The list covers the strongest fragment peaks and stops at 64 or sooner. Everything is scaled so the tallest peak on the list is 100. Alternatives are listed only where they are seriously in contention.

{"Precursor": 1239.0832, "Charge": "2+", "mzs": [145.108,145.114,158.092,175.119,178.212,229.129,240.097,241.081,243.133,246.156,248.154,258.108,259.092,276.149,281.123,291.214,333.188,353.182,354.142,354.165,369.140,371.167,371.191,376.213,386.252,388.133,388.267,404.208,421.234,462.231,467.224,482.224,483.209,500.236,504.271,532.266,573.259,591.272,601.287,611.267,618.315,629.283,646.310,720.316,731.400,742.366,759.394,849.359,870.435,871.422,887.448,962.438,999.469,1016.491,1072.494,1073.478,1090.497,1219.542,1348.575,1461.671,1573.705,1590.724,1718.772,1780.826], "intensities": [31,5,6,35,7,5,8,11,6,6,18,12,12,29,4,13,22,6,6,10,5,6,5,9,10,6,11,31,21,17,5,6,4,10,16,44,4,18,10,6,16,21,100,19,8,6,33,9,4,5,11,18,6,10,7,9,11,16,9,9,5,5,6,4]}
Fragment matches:
175.119,y_1 +R
246.156,y_2 +A
333.188,y_3 +S
462.231,y_4 +E
591.272,y_5 +E
720.316,y_6 +E
849.359,y_7 +E
962.438,y_8 +L
1090.497,y_9 +Q
1219.542,y_10 +E
1348.575,y_11 +E
1461.671,y_12 +L
1590.724,y_13 +E
1718.772,y_14 +Q
276.149,b_1 +(itraq4)-M
404.208,b_2 +Q
532.266,b_3 +Q
646.310,b_4 +N
759.394,b_5 +I
887.448,b_6 +Q
1016.491,b_7 +E
158.092,y_1-NH3
229.129,y_2-NH3
573.259,y_5-H2O
1072.494,y_9-H2O
1073.478,y_9-NH3
629.283,b_4-NH3
742.366,b_5-NH3
999.469,b_7-NH3
248.154,a_1
376.213,a_2
504.271,a_3
618.315,a_4
731.400,a_5
240.097,int QE-H2O
241.081,int EE-H2O
243.133,int EL
258.108,int QE
259.092,int EE
353.182,int IQE-H2O
371.167,int QQN
371.191,int IQE
388.133,int EEE
500.236,int QELE
145.108,tag ion
Best hit: (itraq4)-MQQNIQELEEQLEEEESAR, probability 0.99
Modifications: an iTRAQ 4-plex tag on the N-terminus
Chemical formula: C98[13C]3H165N28[15N]O41S
Backbone bonds with an ion: 18 of 18
Source protein: Myosin-9 (Myh9, Q8VDD5)
Location: 941-959
Residues whose order the peaks leave open: none

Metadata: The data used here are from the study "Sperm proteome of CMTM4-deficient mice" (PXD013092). Organism(s): Mus musculus. Recorded for this sample: material: sperm; itraq mix: Cmtm4 knockout and wild type. Cleavage enzyme: trypsin. MS instrument: Q Exactive.